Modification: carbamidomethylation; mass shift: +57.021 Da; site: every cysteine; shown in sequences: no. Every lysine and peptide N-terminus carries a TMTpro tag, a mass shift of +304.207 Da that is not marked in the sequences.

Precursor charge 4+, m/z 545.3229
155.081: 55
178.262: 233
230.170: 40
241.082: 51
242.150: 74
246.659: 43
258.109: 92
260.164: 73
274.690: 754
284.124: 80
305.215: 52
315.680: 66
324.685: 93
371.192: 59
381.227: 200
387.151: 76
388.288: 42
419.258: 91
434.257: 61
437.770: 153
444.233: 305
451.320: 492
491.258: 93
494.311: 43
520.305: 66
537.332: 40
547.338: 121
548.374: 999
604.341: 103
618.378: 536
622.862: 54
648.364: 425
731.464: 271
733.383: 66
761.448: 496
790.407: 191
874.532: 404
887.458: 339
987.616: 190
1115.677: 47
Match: NTQIIIQEESGIPK [almost certain, 99%]
Matched intensity: 56%
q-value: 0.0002
Organism: Mus musculus
Peak annotations:
| m/z | ion |
|---|---|
| 242.150 | int. QI |
| 258.109 | int. QE |
| 274.690 | y2++ |
| 305.215 | whole tag |
| 371.192 | int. IQE |
| 387.151 | int. QEE |
| 419.258 | b1 |
| 451.320 | y1 |
| 520.305 | b2 |
| 548.374 | y2 |
| 648.364 | b3 |
| 761.448 | b4 |
| 874.532 | b5 |
| 987.616 | b6 |
| 1115.677 | b7 |

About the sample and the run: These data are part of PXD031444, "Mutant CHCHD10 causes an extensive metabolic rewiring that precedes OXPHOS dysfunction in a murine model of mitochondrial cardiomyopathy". Species of origin: Mus musculus. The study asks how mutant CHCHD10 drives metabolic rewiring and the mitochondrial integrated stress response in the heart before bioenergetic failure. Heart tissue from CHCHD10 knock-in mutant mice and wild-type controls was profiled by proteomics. Conditions of this sample: material: heart. Protease used: trypsin. Which instrument and fragmentation? Orbitrap Fusion Lumos and HCD.